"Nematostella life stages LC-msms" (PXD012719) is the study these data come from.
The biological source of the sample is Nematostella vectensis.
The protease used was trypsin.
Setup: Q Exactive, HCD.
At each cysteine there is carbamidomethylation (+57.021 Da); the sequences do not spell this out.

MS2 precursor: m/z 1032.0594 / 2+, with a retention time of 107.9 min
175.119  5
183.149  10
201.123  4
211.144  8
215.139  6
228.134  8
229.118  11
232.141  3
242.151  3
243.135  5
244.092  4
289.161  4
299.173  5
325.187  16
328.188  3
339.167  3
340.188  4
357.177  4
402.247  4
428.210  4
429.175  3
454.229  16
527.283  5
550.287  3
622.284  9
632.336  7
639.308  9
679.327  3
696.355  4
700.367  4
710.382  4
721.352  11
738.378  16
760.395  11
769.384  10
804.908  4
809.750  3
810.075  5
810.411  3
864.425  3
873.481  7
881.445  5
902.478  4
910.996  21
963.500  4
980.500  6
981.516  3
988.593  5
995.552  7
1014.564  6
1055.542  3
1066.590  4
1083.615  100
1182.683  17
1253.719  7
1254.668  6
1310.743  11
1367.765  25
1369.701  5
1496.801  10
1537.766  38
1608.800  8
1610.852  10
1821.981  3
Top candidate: LEPLNEGGAVPLLQTEINR
Est. probability: 0.99
PTMs: none | Molecular formula: C90H151N25O30 | Error: -0.8 ppm | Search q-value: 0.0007 | Measured neutral mass: 2062.104 Da | Order not shown by the fragments: L1-E2, P11-L12, T15-E16
Peak assignments: y1 = 175.119 | internal-PL-CO = 183.149 | internal-PL = 211.144 | a2 = 215.139 | internal-LN = 228.134 | internal-LQ = 242.151 | b2 = 243.135 | internal-NE = 244.092 | y2 = 289.161 | internal-PLN = 325.187 | internal-LNE-H2O = 339.167 | b3 = 340.188 | internal-LNE = 357.177 | y3 = 402.247 | internal-EPLN = 454.229 | b5-NH3 = 550.287 | y5 = 632.336 | b6-NH3 = 679.327 | b6 = 696.355 | y6 = 760.395 | y7 = 873.481 | b9 = 881.445 | y17-NH3++ = 902.478 | y17++ = 910.996 | b10 = 980.500 | y9-NH3 = 1066.590 | y9 = 1083.615 | y10 = 1182.683 | y11 = 1253.719 | y12 = 1310.743 | y13 = 1367.765 | y14 = 1496.801 | y15 = 1610.852